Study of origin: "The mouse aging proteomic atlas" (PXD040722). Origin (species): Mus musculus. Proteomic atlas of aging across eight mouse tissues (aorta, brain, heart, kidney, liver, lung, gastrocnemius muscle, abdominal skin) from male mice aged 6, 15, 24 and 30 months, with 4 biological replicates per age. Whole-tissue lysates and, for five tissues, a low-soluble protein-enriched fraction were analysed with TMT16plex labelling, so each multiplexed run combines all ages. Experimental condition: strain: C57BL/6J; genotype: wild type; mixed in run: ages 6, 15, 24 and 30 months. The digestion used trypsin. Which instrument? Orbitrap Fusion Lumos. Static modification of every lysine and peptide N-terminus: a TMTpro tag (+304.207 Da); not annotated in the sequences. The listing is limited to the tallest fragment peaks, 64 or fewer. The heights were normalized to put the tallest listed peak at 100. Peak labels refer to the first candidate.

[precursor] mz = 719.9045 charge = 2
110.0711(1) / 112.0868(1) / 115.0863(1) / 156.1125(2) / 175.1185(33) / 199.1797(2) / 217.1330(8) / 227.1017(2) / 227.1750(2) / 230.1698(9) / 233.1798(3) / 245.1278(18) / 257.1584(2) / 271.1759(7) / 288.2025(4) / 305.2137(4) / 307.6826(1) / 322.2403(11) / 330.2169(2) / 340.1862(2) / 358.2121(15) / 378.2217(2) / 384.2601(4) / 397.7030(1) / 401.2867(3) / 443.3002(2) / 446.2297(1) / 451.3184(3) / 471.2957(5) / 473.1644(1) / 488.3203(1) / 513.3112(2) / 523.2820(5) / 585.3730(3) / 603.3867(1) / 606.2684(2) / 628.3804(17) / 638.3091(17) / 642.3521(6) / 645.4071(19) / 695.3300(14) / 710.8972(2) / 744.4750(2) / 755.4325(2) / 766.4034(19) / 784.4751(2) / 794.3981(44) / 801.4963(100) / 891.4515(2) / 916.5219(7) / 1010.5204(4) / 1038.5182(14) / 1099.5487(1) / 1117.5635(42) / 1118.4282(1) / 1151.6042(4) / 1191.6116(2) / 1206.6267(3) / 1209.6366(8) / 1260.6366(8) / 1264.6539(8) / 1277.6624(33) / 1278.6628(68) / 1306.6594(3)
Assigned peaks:
112.0868 → R-NH3 immonium
175.1185 → y1
199.1797 → IL-CO internal
217.1330 → PF-CO internal
227.1750 → IL internal
245.1278 → PF internal
271.1759 → y2-NH3
288.2025 → y2
305.2137 → intact tag
358.2121 → PFI internal
384.2601 → y3-NH3
401.2867 → y3
471.2957 → PFIL internal
523.2820 → b1
628.3804 → y5-NH3
638.3091 → b2
645.4071 → y5
695.3300 → b3
710.8972 → precursor-H2O(2+)
744.4750 → y6
766.4034 → a4
784.4751 → y7-NH3
794.3981 → b4
801.4963 → y7
891.4515 → b5
916.5219 → y8
1010.5204 → a6
1038.5182 → b6
1151.6042 → b7
Rank 1: W(+31.99)DGVPFILR
Confidence in the match: 90%
Mods: dioxidation on W1; Formula: C62[13C]7H104N14[15N]2O17; Error: +0.2 ppm; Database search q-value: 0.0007